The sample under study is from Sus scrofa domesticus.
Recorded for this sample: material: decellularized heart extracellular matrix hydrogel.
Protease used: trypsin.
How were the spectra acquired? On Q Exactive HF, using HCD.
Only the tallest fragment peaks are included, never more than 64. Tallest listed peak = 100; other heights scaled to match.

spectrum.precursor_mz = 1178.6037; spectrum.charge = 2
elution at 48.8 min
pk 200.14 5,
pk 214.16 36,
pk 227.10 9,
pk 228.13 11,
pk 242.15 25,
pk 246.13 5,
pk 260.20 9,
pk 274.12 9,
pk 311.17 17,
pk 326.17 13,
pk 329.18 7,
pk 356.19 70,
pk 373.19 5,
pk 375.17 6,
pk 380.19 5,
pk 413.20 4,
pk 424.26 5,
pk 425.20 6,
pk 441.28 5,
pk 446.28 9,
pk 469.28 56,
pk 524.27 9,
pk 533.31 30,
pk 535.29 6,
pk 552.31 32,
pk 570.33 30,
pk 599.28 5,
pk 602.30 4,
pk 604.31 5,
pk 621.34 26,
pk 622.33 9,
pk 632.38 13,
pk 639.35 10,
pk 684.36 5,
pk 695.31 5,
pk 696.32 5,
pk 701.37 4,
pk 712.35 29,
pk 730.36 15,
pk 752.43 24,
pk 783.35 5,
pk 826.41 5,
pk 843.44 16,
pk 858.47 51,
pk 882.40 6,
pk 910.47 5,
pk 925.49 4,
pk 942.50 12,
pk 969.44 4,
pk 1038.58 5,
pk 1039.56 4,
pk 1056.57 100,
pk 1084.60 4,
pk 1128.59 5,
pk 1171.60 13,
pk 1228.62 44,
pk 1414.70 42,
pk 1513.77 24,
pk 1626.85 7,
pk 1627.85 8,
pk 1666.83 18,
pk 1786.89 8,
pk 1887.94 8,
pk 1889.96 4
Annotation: y(2)+ +LK (260.20); y(3)+ +W (446.28); y(4)+ +S (533.31); y(5)+ +V (632.38); y(7)+ +PE (858.47); y(9)+ +PT (1056.57); y(10)+ +D (1171.60); y(11)+ +G (1228.62); y(12)+ +W (1414.70); y(13)+ +V (1513.77); y(14)+ +I (1626.85); y(15)+ +C[Carbamidomethyl] (1786.89); y(16)+ +T (1887.94); b(2)+ +[Carbamidomethyl]-AL (242.15); b(3)+ +N (356.19); b(4)+ +L (469.28); b(5)+ +T (570.33); b(6)+ +C[Carbamidomethyl] (730.36); b(7)+ +I (843.44); b(8)+ +V (942.50); b(9)+ +W (1128.59); b(5)-H2O+ (552.31); b(6)-H2O+ (712.35); b(7)-NH3+ (826.41); b(8)-NH3+ (925.49); a(2)+ (214.16); a(4)+ (441.28); internal LN-CO (200.14); internal PE (227.10); internal LN (228.13); internal C[Carbamidomethyl]I-CO (246.13); internal C[Carbamidomethyl]I (274.12); internal NLT-H2O (311.17); internal PEV (326.17); internal NLT (329.18); internal C[Carbamidomethyl]IV (373.19); internal LTC[Carbamidomethyl] (375.17); internal PEVS (413.20); internal PTPE (425.20); internal PTPEV (524.27); y(14)+ iso1 (1627.85)
Putative peptide: [Carbamidomethyl]-ALNLTC[Carbamidomethyl]IVWGDPTPEVSWLK
Confidence: more likely than not
Also possible: -